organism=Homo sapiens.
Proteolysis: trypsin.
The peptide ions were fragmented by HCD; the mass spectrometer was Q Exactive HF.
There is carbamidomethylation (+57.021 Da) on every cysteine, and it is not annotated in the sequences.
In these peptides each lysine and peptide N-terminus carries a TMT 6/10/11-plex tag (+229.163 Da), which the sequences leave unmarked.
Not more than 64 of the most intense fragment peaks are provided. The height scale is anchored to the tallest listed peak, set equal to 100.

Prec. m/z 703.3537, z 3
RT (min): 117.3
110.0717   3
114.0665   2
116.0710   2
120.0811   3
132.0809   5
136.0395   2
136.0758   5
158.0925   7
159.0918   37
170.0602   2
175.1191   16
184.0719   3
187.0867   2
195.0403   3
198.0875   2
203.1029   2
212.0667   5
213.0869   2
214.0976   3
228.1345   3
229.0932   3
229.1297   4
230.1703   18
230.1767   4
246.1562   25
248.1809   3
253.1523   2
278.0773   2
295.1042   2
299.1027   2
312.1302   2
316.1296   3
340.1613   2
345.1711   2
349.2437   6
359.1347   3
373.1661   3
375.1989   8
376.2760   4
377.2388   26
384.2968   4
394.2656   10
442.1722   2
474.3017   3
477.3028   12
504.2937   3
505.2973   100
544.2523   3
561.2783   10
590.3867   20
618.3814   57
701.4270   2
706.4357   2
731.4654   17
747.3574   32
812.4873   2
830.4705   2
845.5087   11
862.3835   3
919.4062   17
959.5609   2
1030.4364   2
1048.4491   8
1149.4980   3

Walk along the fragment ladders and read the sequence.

The precursor ion (m/z 703.3537, charge 3+) has a neutral mass of 2107.039 Da.

y ions in order from the C-terminus, measured from water plus a proton (19.018):
y1 175.1191: +156.1013 = R
y2 246.1562: +71.0371 = A
y3 375.1989: +129.0427 = E
y4 561.2783: +186.0794 = W
y5 747.3574: +186.0791 = W
y6 862.3835: +115.0261 = D
y7 919.4062: +57.0227 = G
y8 1048.4491: +129.0429 = E
y9 1149.4980: +101.0489 = T
From the final y ion to the full peptide (MH+): 958.55 = a gap, left open

b series (read from the N-terminus; start 1.007, a proton):
b1 377.2388: +376.2315 = F with the terminal +229.16
b2 505.2973: +128.0585 = Q
b3 618.3814: +113.0841 = L/I
b4 731.4654: +113.0840 = L/I
b5 845.5087: +114.0433 = N

Joining the ladders at b 845.5087 and y 1149.4980: 114.05 = N

Matched to FQIINNTEGDWWEAR, 2107.033 Da calc. The masses do not tell L from I, so that choice is not read from the ladders.

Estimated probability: 0.99
Marked peaks:
m/z 175.1191: y1 +R
m/z 246.1562: y2 +A
m/z 375.1989: y3 +E
m/z 561.2783: y4 +W
m/z 747.3574: y5 +W
m/z 862.3835: y6 +D
m/z 919.4062: y7 +G
m/z 1048.4491: y8 +E
m/z 1149.4980: y9 +T
m/z 377.2388: b1 +F
m/z 505.2973: b2 +Q
m/z 618.3814: b3 +I
m/z 731.4654: b4 +I
m/z 845.5087: b5 +N
m/z 158.0925: y1-NH3
m/z 229.1297: y2-NH3
m/z 544.2523: y4-NH3
m/z 1030.4364: y8-H2O
m/z 349.2437: a1
m/z 477.3028: a2
m/z 590.3867: a3
m/z 228.1345: internal IN
m/z 229.0932: internal NN
m/z 316.1296: internal WE
m/z 345.1711: internal WW-CO
m/z 359.1347: internal GDW
m/z 373.1661: internal WW
m/z 120.0811: immonium F
m/z 159.0918: immonium W
m/z 230.1703: whole tag